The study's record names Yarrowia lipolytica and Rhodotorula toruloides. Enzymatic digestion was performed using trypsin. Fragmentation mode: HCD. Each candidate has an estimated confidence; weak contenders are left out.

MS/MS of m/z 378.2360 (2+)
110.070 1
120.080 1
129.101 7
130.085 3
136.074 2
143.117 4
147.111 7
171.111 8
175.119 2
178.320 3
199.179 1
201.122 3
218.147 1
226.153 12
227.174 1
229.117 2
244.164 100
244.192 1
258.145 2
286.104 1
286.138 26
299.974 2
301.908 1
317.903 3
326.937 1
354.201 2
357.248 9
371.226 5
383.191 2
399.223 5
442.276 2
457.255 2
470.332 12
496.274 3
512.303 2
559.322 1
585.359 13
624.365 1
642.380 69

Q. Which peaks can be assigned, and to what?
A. y(1) +K at 147.111, y(2) +P at 244.164, y(3) +L at 357.248, y(4) +L at 470.332, y(5) +D at 585.359, y(6) +G at 642.380, b(2) +LG at 171.111, b(3) +D at 286.138, b(4) +L at 399.223, b(5) +L at 512.303, y(1)-H2O at 129.101, y(1)-NH3 at 130.085, y(2)-H2O at 226.153, y(6)-H2O at 624.365, a(2) at 143.117, a(3) at 258.145, a(4) at 371.226, internal LL-CO at 199.179, internal DL-CO at 201.122, internal LL at 227.174, internal DL at 229.117

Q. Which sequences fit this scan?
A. LGDLLPK (prob. 0.99)

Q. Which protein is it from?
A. [histone H3]-trimethyl-L-lysine(9) demethylase (FGENESH: predicted gene_4.59, A0A0K3CCW9, Rhodotorula toruloides), residues 492 to 498 (not unique: other genes encoding it, 2).

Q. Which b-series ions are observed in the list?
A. b2, b3, b4 and b5.

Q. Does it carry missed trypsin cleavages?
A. No.

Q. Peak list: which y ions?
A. y1, y2, y3, y4, y5 and y6.